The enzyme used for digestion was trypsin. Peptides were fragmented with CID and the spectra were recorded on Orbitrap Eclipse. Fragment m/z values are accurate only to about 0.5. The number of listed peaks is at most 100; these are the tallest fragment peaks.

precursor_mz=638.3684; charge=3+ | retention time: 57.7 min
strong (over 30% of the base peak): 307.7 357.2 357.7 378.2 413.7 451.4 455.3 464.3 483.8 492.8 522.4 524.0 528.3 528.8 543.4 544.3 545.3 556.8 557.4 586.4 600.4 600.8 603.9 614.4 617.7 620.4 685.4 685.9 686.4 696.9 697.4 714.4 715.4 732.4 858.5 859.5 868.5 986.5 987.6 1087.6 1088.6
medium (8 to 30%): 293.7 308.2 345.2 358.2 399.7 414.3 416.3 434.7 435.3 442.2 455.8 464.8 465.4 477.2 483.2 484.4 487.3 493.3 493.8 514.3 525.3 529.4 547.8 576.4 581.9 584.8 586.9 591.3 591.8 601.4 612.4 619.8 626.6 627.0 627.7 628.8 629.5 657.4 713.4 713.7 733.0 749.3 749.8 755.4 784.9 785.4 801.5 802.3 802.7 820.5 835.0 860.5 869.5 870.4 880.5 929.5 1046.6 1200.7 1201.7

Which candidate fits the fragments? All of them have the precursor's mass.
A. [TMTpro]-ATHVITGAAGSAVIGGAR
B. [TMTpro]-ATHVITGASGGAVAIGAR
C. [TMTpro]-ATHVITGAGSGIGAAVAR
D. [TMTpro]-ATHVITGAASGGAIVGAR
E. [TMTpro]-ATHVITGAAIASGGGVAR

Choice C, [TMTpro]-ATHVITGAGSGIGAAVAR. Compare the matched b and y ions: 19 for A, 30 for B, 33 for C, 21 for D and 22 for E.

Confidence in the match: confident, 99%
Assigned peaks: [(307.7, "b3²⁺"), (345.2, "y3"), (357.2, "b4²⁺"), (413.7, "b5²⁺"), (416.3, "y4"), (464.3, "b6²⁺"), (477.2, "b2"), (487.3, "y5"), (492.8, "b7²⁺"), (528.3, "b8²⁺"), (544.3, "y6"), (545.3, "y6 iso1"), (556.8, "b9²⁺"), (586.4, "a3"), (600.4, "b10²⁺"), (614.4, "b3"), (657.4, "y7"), (685.9, "b12²⁺"), (713.4, "b4"), (714.4, "y8"), (715.4, "y8 iso1"), (749.3, "b14²⁺"), (785.4, "b15²⁺"), (801.5, "y9"), (802.3, "y9 iso1"), (858.5, "y10"), (929.5, "y11"), (986.5, "y12"), (1087.6, "y13"), (1200.7, "y14")]